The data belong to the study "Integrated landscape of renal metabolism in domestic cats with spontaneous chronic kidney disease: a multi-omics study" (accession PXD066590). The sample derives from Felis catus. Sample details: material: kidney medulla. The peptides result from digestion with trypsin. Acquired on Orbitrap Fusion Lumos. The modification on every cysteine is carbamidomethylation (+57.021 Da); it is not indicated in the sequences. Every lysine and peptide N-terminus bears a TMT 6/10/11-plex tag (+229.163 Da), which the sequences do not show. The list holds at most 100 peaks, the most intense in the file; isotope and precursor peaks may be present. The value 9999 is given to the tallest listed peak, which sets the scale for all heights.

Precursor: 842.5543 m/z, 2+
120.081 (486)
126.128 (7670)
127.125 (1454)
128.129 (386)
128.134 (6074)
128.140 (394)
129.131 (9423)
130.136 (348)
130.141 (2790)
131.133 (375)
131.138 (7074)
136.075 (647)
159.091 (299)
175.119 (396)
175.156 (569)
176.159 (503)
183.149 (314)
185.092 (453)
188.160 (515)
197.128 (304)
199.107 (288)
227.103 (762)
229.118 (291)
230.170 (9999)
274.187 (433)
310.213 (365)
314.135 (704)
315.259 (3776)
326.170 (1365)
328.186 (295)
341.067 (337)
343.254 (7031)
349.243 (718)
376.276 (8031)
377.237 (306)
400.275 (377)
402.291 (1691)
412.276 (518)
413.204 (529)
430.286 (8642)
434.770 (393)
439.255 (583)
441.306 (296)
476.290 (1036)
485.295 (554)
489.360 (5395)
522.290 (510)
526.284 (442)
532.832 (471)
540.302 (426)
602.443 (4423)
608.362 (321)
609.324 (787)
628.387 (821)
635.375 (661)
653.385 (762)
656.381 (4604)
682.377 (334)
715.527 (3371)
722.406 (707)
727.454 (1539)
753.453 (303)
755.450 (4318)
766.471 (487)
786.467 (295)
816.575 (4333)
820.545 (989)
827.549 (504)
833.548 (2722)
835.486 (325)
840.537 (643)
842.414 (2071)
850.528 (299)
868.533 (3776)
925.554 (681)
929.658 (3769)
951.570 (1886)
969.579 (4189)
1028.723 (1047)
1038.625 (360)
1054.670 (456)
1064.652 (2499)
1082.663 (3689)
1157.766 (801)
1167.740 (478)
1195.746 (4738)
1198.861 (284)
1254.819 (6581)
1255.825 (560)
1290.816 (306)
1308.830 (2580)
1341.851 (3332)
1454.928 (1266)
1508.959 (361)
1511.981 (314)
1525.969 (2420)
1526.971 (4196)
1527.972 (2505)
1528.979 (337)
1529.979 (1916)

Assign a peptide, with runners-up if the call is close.
LSPEVLTLLIK - near certain

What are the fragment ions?
376.28 (y1 +K) | 489.36 (y2 +I) | 602.44 (y3 +L) | 715.53 (y4 +L) | 816.58 (y5 +T) | 929.66 (y6 +L) | 1028.72 (y7 +V) | 1157.77 (y8 +E) | 1254.82 (y9 +P) | 1341.85 (y10 +S) | 343.25 (b1 +L) | 430.29 (b2 +S) | 656.38 (b4 +PE) | 755.45 (b5 +V) | 868.53 (b6 +L) | 969.58 (b7 +T) | 1082.66 (b8 +L) | 1195.75 (b9 +L) | 1308.83 (b10 +I) | 400.28 (y5-17^2+) | 412.28 (b2-18) | 850.53 (b6-18) | 951.57 (b7-18) | 1064.65 (b8-18) | 1290.82 (b10-18) | 315.26 (a1) | 402.29 (a2) | 628.39 (a4) | 727.45 (a5) | 840.54 (a6) | 1054.67 (a8) | 833.55 (parent-18^2+) | 185.09 (int(SP)) | 199.11 (int(PE-28)) | 227.10 (int(PE)) | 229.12 (int(EV)) | 314.14 (int(SPE)) | 326.17 (int(PEV)) | 413.20 (int(SPEV)) | 439.26 (int(PEVL)) | 441.31 (int(LTLL)) | 540.30 (int(PEVLT)) | 653.39 (int(PEVLTL)) | 230.17 (intact tag) | 126.13 (reporter) | 127.13 (reporter) | 128.13 (reporter) | 128.13 (reporter) | 128.14 (reporter) | 129.13 (reporter) | 130.14 (reporter) | 130.14 (reporter) | 131.13 (reporter) | 131.14 (reporter) | 1255.83 (y9 iso1)

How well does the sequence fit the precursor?
The mass error is -0.7 ppm, as the calculated m/z is 842.5549.

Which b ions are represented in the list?
b1, b2, b4, b5, b6, b7, b8, b9 and b10.